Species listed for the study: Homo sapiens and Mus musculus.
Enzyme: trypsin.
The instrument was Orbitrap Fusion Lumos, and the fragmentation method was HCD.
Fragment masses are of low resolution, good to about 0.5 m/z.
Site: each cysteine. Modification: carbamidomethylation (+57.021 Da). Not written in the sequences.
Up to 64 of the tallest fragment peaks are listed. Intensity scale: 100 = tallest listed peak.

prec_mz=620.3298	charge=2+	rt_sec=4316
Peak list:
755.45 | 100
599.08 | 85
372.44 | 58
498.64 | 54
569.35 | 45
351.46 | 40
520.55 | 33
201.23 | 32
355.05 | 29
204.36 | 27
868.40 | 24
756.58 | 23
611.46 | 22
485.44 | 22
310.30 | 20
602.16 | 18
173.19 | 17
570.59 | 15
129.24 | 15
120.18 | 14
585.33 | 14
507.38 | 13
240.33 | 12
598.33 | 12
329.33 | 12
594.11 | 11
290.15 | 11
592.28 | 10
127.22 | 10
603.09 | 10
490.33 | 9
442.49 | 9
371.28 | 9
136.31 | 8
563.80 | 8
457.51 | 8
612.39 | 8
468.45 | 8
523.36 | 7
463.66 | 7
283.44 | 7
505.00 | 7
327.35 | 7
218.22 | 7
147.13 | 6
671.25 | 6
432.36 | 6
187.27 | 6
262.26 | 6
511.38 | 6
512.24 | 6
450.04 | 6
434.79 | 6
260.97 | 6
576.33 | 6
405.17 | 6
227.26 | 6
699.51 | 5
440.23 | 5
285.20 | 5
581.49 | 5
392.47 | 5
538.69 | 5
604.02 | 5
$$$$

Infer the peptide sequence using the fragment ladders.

The uncharged mass of the precursor at m/z 620.3298 (2+) is 1238.645 Da.

Reading the y ions from the C-terminus, with water plus a proton (19.018) as the start:
y1 147.13: +128.11 = K/Q
y2 204.36: +57.23 = G
y3 351.46: +147.10 = F
y4 498.64: +147.18 = F
y5 569.35: +70.71 = A
y6 755.45: +186.10 = W
y7 868.40: +112.95 = L/I
MH+ exceeds the last y ion by 371.25, corresponding to a gap, left open

We read the b series from the N-terminus, starting from a proton (1.007):
b2 201.23: +200.22 = a gap that may be A + E, or L/I + S, or T + V (this step gives no order)
b 372.44: +171.21 = a gap that may be G + N (this step gives no order)
b 485.44: +113.00 = L/I

These steps get as far as [200.22 Da][171.21 Da]LWAFFG(K/Q), leaving the gaps open. Each L may be isoleucine.

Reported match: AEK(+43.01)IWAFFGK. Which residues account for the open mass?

Gap 200.22 -> AE (200.080)
Gap 171.21 -> K(+43.01) (171.101)
The whole peptide comes to 1238.645 Da, against 1238.645 measured.

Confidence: very likely, 90%
Assigned peaks: 120.18 imm(F), 129.24 y(1)-H2O, 147.13 y(1), 173.19 a(2), 187.27 y(2)-NH3, 201.23 b(2), 204.36 y(2), 351.46 y(3), 372.44 b(3), 457.51 a(4), 468.45 b(4)-NH3, 485.44 b(4), 498.64 y(4), 520.55 y(8)++, 569.35 y(5), 611.46 prec-H2O++, 755.45 y(6), 756.58 y(6) M+1, 868.40 y(7)